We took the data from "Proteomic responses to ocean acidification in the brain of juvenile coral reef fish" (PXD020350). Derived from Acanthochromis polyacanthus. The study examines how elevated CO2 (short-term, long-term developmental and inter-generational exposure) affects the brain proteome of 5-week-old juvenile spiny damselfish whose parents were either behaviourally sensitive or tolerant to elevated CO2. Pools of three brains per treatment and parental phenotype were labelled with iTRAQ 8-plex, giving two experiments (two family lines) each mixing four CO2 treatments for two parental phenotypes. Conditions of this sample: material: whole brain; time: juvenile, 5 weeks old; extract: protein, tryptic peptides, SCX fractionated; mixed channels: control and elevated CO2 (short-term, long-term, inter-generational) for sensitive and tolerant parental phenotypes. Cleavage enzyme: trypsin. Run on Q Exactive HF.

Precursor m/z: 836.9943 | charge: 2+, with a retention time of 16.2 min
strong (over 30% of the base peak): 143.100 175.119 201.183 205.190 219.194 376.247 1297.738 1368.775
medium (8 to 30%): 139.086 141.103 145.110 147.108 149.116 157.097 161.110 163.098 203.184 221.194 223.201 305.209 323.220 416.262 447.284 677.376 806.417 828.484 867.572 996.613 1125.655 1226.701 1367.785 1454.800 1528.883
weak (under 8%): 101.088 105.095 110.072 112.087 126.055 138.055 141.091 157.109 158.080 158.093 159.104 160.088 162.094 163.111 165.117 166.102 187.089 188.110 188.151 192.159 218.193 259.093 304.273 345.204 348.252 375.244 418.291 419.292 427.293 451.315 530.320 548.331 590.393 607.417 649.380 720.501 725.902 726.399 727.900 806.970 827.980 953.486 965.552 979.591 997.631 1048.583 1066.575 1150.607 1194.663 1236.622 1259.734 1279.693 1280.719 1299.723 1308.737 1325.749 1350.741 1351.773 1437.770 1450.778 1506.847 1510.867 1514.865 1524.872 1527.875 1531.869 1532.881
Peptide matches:
* [iTRAQ8plex]-AATEEFIK[iTRAQ8plex]R	99%
Formula: C61[13C]14H125N19[15N]2O21 | Error: -1.7 ppm | Intensity explained: 31% | Protein: Fructose-bisphosphate aldolase (A0A3Q1ERN4) | Location: 323-331 | Measured neutral mass: 1671.974 Da | Order not shown by the fragments: none
Identified fragments: [(112.087, "Imm-R-NH3"), (157.109, "y1-H2O"), (158.093, "y1-NH3"), (175.119, "y1"), (305.209, "cleaved tag"), (348.252, "a1"), (376.247, "b1"), (419.292, "a2"), (447.284, "b2"), (530.320, "b3-H2O"), (548.331, "b3"), (590.393, "y2-NH3"), (607.417, "y2"), (649.380, "a4"), (677.376, "b4"), (720.501, "y3"), (806.417, "b5"), (827.980, "precursor-H2O 2+"), (828.484, "precursor-NH3 2+"), (867.572, "y4"), (953.486, "b6"), (979.591, "y5-NH3"), (996.613, "y5"), (1066.575, "b7"), (1125.655, "y6"), (1226.701, "y7"), (1280.719, "y8-NH3"), (1297.738, "y8")]